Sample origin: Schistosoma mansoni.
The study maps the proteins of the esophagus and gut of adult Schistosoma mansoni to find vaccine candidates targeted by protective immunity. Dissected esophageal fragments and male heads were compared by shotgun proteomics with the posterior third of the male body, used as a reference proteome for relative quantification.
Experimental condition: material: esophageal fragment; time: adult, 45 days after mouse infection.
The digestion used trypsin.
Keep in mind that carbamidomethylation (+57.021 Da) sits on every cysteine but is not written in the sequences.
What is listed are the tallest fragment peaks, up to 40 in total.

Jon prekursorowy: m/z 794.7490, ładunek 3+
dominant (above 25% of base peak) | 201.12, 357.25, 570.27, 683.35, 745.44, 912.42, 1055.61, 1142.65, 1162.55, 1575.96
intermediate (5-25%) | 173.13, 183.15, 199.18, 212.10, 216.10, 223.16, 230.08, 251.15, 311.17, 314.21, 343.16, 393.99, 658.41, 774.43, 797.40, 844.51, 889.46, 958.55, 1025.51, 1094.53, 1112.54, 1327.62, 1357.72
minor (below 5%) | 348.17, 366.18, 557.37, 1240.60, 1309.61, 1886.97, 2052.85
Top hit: HLDGFLNDLSQSPNVSTSLPIK
Chance of being right: 0.99
PTMs: none; Elemental formula: C105H168N28O35; Theoretical neutral mass: 2381.2227 Da; Precursor mass error: +1.0 ppm; Share of listed intensity explained: 80%; Precursor neutral mass: 2381.225 Da; Order not fixed by the main ion series: H1-L2, S18-L19, P20-K22
Annotated peaks:
* 357.25 = y3+
* 557.37 = y5+
* 658.41 = y6+
* 745.44 = y7+
* 844.51 = y8+
* 958.55 = y9+
* 1055.61 = y10+
* 1142.65 = y11+
* 1357.72 = y13+
* 251.15 = b2+
* 366.18 = b3+
* 212.10 = b4++
* 570.27 = b5+
* 683.35 = b6+
* 797.40 = b7+
* 912.42 = b8+
* 1025.51 = b9+
* 1112.54 = b10+
* 1240.60 = b11+
* 1327.62 = b12+
* 348.17 = b3-H2O+
* 1094.53 = b10-H2O+
* 1309.61 = b12-H2O+
* 223.16 = a2+
* 173.13 = internal-LS-CO
* 201.12 = internal-LS
* 216.10 = internal-SQ
* 230.08 = internal-ND
* 311.17 = internal-PNV
* 343.16 = internal-LND